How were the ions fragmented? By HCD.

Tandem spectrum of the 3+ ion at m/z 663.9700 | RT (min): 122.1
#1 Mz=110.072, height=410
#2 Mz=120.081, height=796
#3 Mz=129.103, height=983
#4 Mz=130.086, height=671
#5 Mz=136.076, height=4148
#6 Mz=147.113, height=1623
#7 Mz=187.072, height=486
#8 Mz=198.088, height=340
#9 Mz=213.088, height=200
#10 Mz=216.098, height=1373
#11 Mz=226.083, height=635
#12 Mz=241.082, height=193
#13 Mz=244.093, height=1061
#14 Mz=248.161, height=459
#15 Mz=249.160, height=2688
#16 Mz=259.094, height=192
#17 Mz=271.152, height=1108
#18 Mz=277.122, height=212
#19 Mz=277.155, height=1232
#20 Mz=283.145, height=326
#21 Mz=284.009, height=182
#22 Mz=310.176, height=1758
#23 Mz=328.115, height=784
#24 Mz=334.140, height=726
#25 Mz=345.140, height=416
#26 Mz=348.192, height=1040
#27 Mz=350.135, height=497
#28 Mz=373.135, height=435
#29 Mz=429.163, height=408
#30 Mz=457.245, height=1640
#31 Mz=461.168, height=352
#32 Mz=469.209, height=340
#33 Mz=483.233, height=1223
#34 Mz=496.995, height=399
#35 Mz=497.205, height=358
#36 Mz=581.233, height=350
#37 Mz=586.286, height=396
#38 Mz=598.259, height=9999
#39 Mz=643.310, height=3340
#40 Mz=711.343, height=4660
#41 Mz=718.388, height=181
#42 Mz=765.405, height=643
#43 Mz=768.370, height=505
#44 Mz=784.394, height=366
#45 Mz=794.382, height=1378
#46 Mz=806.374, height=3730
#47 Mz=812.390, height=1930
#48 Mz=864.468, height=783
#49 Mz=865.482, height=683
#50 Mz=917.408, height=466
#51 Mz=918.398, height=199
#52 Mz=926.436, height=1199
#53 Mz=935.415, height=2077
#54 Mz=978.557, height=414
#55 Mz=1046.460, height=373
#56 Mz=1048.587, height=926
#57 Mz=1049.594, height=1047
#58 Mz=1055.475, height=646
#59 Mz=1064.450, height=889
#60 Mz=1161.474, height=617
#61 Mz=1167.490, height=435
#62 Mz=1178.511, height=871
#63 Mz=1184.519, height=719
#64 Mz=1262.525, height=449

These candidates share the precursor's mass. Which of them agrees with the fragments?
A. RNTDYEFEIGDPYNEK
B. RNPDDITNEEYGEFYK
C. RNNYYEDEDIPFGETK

(B)

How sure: very high, 99%
Fragment ions: {"147.113": "y1", "310.176": "y2", "457.245": "y3", "586.286": "y4", "643.310": "y5", "806.374": "y6", "935.415": "y7", "1064.450": "y8", "1178.511": "y9", "271.152": "b2", "483.233": "b4", "598.259": "b5", "711.343": "b6", "812.390": "b7", "926.436": "b8", "1055.475": "b9", "1184.519": "b10", "129.103": "y1-H2O", "130.086": "y1-NH3", "918.398": "y7-NH3", "1161.474": "y9-NH3", "1262.525": "y10-NH3", "581.233": "b5-NH3", "794.382": "b7-H2O", "1167.490": "b10-NH3", "784.394": "a7", "187.072": "internal GE", "198.088": "internal TN-H2O", "213.088": "internal PD", "216.098": "internal TN", "226.083": "internal NE-H2O", "241.082": "internal EE-H2O", "244.093": "internal NE", "259.094": "internal EE", "328.115": "internal PDD", "334.140": "internal GEF", "345.140": "internal TNE", "350.135": "internal EYG", "373.135": "internal NEE", "497.205": "internal YGEF", "120.081": "imm. F", "136.076": "imm. Y"}